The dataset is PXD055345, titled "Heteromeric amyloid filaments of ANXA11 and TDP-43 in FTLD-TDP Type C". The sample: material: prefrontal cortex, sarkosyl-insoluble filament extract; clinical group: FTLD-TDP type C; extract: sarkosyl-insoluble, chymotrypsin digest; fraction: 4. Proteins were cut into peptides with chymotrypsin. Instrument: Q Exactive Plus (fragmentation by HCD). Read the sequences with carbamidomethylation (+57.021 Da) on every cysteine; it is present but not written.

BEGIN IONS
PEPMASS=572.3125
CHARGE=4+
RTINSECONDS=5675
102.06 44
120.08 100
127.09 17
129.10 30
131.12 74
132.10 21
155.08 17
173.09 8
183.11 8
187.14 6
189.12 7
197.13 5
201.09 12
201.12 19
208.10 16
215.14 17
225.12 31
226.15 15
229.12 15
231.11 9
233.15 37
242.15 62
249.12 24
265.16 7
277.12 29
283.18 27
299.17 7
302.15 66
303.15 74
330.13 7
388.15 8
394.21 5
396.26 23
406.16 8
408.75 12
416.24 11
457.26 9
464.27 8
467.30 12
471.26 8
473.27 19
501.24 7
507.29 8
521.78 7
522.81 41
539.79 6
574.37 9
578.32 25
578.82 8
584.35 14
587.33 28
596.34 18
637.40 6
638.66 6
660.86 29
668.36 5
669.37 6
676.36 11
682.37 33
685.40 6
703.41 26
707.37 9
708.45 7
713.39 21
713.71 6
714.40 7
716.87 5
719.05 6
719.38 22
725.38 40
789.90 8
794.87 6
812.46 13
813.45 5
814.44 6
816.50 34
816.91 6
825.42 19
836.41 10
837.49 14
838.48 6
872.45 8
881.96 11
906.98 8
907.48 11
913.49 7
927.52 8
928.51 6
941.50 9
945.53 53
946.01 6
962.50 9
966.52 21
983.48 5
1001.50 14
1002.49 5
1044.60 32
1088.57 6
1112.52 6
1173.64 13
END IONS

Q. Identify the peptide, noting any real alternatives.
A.
#1 LQGPKIAEEFEVELERGKTL, confident

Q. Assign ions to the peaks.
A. 102.06 is immonium E, 120.08 is immonium F, 127.09 is internal-GP-CO, 132.10 is y1, 155.08 is internal-GP, 173.09 is internal-AE-CO, 201.09 is internal-AE, 201.12 is y4-NH3++, 215.14 is y2-H2O, 225.12 is b2-NH3, 226.15 is internal-PK, 229.12 is internal-EV, 233.15 is y2, 242.15 is b2, 249.12 is internal-EF-CO, 277.12 is internal-EF, 283.18 is internal-GPK, 299.17 is b3, 330.13 is internal-AEE, 388.15 is internal-EEF-H2O, 396.26 is internal-GPKI, 406.16 is internal-EEF, 408.75 is y7++, 464.27 is y8-H2O++, 473.27 is y8++, 507.29 is b5-NH3, 522.81 is y9++, 574.37 is y5, 578.32 is y10-H2O++, 578.82 is y10-NH3++, 587.33 is y10++, 637.40 is b6, 660.86 is y11++, 668.36 is internal-PKIAEE, 682.37 is y18+++, 685.40 is y6-H2O, 703.41 is y6, 716.87 is y12-NH3++, 719.05 is b19+++, 725.38 is y12++, 789.90 is y13++, 816.50 is y7, 816.91 is y14-NH3++, 825.42 is y14++, 837.49 is b8, 881.96 is y15++, 927.52 is y8-H2O, 928.51 is y8-NH3, 945.53 is y8, 946.01 is y16++, 966.52 is b9, 1044.60 is y9, 1173.64 is y10

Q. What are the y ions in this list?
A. y1, y2, y5, y6, y7, y8, y9, y10, y11, y12, y13, y14, y15, y16 and y18.

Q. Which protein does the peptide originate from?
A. Pyruvate carboxylase, mitochondrial (PC, P11498), residues 1039 to 1058.